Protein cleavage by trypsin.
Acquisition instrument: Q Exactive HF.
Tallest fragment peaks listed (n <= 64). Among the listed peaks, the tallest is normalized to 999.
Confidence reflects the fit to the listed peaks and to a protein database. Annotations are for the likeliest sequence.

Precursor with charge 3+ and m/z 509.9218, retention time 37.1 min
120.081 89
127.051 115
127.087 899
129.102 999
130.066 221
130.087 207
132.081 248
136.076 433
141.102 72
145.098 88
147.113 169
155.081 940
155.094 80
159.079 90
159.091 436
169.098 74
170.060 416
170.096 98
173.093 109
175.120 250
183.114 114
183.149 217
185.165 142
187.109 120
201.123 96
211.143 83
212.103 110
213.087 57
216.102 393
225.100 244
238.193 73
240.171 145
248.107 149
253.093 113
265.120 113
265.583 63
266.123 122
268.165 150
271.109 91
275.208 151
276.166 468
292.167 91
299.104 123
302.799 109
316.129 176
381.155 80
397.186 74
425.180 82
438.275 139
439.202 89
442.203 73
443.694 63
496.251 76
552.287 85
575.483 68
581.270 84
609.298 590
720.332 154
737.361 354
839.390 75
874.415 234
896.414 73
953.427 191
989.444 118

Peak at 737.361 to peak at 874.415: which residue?
A residue mass of 137.059, that of histidine (H), matches the observed gap of 137.054.

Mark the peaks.
175.120: y1, 276.166: y2, 552.287: y4, 609.298: y5, 737.361: y6, 874.415: y7, 989.444: y8, 581.270: y10 2+, 155.081: b2, 268.165: b3, 720.332: y6-NH3, 127.087: a2, 240.171: a3, 425.180: internal-TADH, 120.081: imm F

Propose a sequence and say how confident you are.
1. GPIVTADHQGFETR: confident, 99%

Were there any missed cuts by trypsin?
No.

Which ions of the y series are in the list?
y1, y2, y4, y5, y6, y7, y8 and y10.

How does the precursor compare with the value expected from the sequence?
The m/z calculates to 509.9232, so the error is -2.7 ppm.

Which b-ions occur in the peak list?
b2 and b3.